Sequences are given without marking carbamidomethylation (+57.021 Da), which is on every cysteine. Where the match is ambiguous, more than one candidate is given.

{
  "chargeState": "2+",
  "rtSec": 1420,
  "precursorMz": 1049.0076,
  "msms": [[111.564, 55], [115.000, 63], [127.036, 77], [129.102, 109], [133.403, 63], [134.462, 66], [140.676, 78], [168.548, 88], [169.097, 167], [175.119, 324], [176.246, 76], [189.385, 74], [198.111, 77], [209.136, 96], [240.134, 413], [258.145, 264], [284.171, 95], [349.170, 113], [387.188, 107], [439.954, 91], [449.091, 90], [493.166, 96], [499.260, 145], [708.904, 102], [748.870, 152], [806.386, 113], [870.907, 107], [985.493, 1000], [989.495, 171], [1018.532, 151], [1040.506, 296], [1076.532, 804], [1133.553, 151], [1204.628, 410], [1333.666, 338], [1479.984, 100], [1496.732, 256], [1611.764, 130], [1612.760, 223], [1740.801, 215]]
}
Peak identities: y1 at 175.119 | y8 at 989.495 | y9 at 1076.532 | y10 at 1204.628 | y11 at 1333.666 | y12 at 1496.732 | y12^2 at 748.870 | y13 at 1611.764 | y13^2 at 806.386 | y14 at 1740.801 | y14^2 at 870.907 | b3 at 258.145 | b2-H2O at 169.097 | b3-H2O at 240.134 | SAVE internal at 387.188 | y13 13C at 1612.760
Best hit: VSAVEDYEKSQNSEEVKR, probability 99%
Elemental formula: C87H141N25O35; Monoisotopic mass: 2096.0022 Da; Share of listed intensity explained: 56%; Backbone bonds with an ion: 9 of 17

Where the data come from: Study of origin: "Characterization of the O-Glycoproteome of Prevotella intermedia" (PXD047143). Species of origin: Prevotella intermedia ATCC 25611 = DSM 20706. Sample conditions: strain: ATCC 25611. Digestion protease: trypsin. The spectra were recorded on Orbitrap Fusion Lumos.